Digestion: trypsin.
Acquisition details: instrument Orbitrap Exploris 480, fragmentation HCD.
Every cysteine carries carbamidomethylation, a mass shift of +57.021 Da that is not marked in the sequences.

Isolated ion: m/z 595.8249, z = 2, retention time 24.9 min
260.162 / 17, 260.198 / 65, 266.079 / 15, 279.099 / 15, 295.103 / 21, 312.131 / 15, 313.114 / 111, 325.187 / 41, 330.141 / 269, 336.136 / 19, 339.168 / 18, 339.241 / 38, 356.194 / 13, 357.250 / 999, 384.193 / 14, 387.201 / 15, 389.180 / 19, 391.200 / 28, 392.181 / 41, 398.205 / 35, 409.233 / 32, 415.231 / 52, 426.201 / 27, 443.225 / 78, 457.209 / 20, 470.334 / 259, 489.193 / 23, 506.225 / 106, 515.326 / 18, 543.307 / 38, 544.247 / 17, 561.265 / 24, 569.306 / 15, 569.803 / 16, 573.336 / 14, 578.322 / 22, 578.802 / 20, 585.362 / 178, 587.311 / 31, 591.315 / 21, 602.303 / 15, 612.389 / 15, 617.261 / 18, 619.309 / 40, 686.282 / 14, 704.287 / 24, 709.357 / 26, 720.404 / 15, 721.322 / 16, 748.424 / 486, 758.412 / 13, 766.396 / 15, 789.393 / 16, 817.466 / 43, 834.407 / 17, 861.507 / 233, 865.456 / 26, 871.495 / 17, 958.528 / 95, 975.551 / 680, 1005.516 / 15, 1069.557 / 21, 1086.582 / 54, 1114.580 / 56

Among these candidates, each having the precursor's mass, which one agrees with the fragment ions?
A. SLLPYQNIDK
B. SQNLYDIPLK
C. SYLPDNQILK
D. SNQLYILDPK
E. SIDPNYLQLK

Answer B: SQNLYDIPLK. Ion types: b and y; matched: 0 for A, 11 for B, 1 for C, 5 for D and 1 for E.

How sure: confident, 99%
Marked peaks: y(2)+ = 260.198; int YD = 279.099; b(3)-H2O+ = 312.131; b(3)-NH3+ = 313.114; b(3)+ = 330.141; y(3)-H2O+ = 339.241; int QNL = 356.194; y(3)+ = 357.250; int NLY = 391.200; int LYD = 392.181; a(4)+ = 415.231; b(4)-NH3+ = 426.201; b(4)+ = 443.225; y(4)+ = 470.334; int NLYD = 506.225; y(9)-H2O++ = 543.307; y(5)+ = 585.362; p-NH3++ = 587.311; b(6)-NH3+ = 704.287; b(6)+ = 721.322; y(6)+ = 748.424; b(7)+ = 834.407; y(7)+ = 861.507; y(8)-NH3+ = 958.528; y(8)+ = 975.551; y(9)-NH3+ = 1086.582